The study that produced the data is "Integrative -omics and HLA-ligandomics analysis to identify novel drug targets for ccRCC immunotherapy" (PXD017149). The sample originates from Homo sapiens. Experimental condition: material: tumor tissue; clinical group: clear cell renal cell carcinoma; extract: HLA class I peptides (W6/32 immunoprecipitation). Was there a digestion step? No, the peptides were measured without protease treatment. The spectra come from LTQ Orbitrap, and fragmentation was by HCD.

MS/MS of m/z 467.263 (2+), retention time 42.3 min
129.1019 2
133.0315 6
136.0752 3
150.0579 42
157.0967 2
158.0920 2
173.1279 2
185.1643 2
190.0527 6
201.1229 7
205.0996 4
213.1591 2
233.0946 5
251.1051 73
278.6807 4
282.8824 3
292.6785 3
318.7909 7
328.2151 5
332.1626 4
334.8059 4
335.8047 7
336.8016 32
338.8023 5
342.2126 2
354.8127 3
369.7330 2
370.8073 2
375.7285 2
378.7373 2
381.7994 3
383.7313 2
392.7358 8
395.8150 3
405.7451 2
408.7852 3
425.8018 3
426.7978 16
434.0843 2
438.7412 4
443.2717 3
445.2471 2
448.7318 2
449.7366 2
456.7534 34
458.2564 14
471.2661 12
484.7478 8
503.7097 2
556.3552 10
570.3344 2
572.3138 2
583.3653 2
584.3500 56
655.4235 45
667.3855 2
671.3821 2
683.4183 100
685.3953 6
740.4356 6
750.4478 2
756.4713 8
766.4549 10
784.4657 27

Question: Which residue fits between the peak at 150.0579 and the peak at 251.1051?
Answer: gap=101.0472; residue=threonine (T); residue mass=101.0477

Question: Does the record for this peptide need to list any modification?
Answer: No, nothing to report.

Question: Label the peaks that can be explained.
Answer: y1 at 150.06, y2 at 251.11, b5 at 471.27, b6 at 584.35, b6^2 at 292.68, b7 at 683.42, b7^2 at 342.21, b8 at 784.47, b8^2 at 392.74, y2-18 at 233.09, y3-18 at 332.16, y4-18 at 445.25, b8-18 at 766.45, b8-18^2 at 383.73, a5 at 443.27, a6 at 556.36, a7 at 655.42, a8 at 756.47, prec-18^2 at 458.26, int(GV-28) at 129.10, int(GV) at 157.10, int(VT-28) at 173.13, int(VL-28) at 185.16, int(VT) at 201.12, int(VL) at 213.16

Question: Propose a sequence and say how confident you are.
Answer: GRTGVLVTM
Posterior probability: 0.98

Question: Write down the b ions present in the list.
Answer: b5, b6, b7 and b8.

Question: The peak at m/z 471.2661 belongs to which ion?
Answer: The ion b5 accounts for m/z 471.2661: the first 5 residues (GRTGV), charge 1+.

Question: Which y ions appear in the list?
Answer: y1 and y2.